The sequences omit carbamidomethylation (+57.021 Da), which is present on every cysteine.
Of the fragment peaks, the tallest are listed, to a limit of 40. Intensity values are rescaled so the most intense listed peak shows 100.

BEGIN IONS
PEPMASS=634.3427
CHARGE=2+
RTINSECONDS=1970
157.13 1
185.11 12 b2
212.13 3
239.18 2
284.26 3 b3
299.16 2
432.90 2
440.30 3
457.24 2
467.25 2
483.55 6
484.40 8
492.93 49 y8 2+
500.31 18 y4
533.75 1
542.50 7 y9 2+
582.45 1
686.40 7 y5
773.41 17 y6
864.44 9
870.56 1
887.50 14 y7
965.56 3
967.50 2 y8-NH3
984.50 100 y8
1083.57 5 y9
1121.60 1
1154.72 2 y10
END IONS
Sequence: LAVPNSWPVER (99%)
Formula: C58H90N16O16 | Explained intensity: 83% | Neutral mass: 1266.671 Da | Residues whose order the peaks leave open: P8-R11

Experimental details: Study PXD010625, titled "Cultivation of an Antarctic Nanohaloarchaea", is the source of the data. Conditions of this sample: run type: fraction series; organism: Candidatus Nanohaloarchaeum antarcticus with Halorubrum lacusprofundi (enrichment co-culture); material: cells (whole cell protein extract); extract: SDS-PAGE gel slice, in-gel trypsin digest; fraction: gel slice below 52 kDa. The digest was prepared with trypsin. Tandem mass spectra were obtained on Orbitrap Fusion Lumos. Fragment m/z values are accurate only to about 0.5.